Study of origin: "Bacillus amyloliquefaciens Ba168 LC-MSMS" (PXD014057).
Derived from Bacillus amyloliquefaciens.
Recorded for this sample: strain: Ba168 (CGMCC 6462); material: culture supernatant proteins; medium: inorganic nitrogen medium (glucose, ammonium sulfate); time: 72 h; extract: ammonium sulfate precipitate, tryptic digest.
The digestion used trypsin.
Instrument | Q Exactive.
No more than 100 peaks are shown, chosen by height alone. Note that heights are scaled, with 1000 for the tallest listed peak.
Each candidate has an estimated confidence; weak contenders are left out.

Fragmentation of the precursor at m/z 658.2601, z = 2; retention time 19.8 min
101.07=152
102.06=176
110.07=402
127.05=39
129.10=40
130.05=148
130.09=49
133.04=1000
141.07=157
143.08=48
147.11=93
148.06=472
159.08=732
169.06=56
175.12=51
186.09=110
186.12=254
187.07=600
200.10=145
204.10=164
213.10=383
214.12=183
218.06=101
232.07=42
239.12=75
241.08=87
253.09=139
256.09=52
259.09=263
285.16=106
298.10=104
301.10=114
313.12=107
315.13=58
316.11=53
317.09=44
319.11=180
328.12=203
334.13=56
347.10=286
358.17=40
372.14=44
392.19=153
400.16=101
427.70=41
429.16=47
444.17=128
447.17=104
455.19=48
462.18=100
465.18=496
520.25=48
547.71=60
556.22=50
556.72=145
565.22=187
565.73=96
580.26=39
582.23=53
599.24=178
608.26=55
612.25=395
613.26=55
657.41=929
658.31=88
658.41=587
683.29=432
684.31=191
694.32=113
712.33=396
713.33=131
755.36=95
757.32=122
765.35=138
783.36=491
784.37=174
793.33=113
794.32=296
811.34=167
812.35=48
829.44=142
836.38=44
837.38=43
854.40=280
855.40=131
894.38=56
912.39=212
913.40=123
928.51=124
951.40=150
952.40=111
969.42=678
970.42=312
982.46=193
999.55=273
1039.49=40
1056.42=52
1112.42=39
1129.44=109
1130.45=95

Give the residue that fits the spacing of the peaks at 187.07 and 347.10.
The peaks are 160.03 apart, matching cysteine (C) with carbamidomethylation with residue mass 160.03.

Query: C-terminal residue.
Glycine, i.e. G.

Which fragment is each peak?
- 213.10: y2
- 328.12: y3
- 465.18: y4
- 612.25: y5
- 683.29: y6
- 811.34: y7
- 912.39: y8
- 969.42: y9
- 1129.44: y10
- 565.22: y10^2
- 187.07: b2
- 347.10: b3
- 447.17: y4-18
- 793.33: y7-18
- 794.32: y7-17
- 894.38: y8-18
- 951.40: y9-18
- 1112.42: y10-17
- 556.22: y10-18^2
- 556.72: y10-17^2
- 169.06: b2-18
- 159.08: a2
- 319.11: a3
- 200.10: int QA
- 218.06: int C(cam)G
- 232.07: int AC(cam)
- 253.09: int HD
- 358.17: int GTQA
- 400.16: int FHD
- 101.07: immonium Q
- 110.07: immonium H
- 133.04: immonium C(cam)
- 565.73: y10^2 iso1
- 613.26: y5 iso1
- 812.35: y7 iso1
- 913.40: y8 iso1
- 952.40: y9-18 iso1
- 970.42: y9 iso1
- 1130.45: y10 iso1

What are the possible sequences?
DAC(cam)GTQAFHDHG
Assignment confidence: firm
Other contenders: none close

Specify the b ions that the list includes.
b2 and b3.

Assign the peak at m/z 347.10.
m/z 347.10 is b3: the first 3 residues (DAC), charge 1+.

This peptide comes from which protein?
Delta-aminolevulinic acid dehydratase (hemB, A0AAP3YBU9), residues 86 to 97.